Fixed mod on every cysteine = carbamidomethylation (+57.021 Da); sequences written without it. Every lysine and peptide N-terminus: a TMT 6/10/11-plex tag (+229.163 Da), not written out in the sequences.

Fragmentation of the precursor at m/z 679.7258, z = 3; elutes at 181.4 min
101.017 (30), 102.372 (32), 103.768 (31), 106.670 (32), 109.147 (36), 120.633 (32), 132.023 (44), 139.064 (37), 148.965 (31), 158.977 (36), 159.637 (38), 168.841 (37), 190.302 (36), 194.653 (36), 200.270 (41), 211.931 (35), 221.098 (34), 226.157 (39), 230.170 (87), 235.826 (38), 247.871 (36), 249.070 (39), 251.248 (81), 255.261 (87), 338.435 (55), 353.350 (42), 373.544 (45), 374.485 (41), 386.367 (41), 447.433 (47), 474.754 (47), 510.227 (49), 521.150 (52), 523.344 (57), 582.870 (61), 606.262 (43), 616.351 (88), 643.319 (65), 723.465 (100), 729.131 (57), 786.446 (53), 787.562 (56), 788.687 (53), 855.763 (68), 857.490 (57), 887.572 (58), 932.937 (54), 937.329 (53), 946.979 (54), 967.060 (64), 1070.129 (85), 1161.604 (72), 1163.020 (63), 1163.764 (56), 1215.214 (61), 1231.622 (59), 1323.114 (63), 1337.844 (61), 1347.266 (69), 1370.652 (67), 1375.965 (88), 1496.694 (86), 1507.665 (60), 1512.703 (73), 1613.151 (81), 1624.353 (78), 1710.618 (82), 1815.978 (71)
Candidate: VTADQLENTLSLFK, probability 0.90
Modifications: only the fixed ones; Calculated mass: 2036.1560 Da; Mass error: -0.2 ppm; Intensity explained: 10%; Bonds covered: 4 of 13; Source protein: Sec1 family domain-containing protein 2 (MGAL_10B002089, A0A8B6DEG8); Location: 225-238
Interpreted peaks:
230.170  cleaved tag
523.344  y_2
616.351  b_4
723.465  y_4
857.490  b_6

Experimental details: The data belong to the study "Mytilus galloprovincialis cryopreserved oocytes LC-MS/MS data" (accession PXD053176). Sample from Mytilus galloprovincialis. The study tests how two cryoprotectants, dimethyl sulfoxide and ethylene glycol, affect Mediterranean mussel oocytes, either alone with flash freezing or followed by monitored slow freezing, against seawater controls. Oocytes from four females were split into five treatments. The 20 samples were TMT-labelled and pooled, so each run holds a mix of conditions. Sample details: material: oocytes; multiplexed conditions: seawater control, DMSO 1.5 M, ethylene glycol 1.5 M, each cryoprotectant with flash freezing or monitored slow freezing; fraction: 6. Proteins were digested with trypsin. Acquired on LTQ Orbitrap Elite.